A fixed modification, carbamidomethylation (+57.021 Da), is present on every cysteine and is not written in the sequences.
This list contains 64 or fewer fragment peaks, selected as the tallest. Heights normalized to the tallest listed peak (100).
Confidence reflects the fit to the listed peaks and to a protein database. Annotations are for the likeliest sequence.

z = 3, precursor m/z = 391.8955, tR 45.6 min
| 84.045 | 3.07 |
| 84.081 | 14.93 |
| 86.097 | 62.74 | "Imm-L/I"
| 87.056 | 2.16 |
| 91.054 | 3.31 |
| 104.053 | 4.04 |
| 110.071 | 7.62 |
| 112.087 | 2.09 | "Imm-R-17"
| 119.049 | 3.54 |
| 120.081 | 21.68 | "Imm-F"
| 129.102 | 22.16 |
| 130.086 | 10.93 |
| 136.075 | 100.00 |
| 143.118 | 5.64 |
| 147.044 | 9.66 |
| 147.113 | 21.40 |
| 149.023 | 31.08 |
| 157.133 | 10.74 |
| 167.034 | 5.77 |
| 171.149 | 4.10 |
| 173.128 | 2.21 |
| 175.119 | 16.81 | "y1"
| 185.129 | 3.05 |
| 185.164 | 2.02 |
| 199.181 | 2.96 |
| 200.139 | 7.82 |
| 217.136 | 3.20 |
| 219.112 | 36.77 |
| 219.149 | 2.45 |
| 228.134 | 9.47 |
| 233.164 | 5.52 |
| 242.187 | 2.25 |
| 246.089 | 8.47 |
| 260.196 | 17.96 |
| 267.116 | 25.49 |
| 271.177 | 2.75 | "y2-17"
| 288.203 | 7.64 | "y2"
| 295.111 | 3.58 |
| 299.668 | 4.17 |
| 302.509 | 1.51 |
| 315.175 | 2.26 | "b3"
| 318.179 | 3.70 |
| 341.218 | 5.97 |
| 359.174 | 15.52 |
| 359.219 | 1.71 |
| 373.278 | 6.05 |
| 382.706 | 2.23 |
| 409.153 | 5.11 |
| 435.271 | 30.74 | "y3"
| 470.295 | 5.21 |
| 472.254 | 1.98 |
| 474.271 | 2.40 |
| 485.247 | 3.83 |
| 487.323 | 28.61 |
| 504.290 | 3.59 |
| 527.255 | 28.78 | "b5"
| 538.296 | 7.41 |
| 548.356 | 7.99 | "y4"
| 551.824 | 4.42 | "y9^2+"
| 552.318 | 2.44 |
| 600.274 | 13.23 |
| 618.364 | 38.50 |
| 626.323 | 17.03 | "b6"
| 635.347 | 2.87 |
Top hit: ASRPDVIFIR, probability 0.99
Mods: none | Chemical formula: C53H88N16O14 | Share of listed intensity explained: 27% | Cleavages seen: 7 of 9 | Order taken from the database: S2-R3, P4-D5

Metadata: The analysed material came from Nasonia vitripennis. Enzyme used for proteolysis: trypsin. Instrument: Q Exactive HF.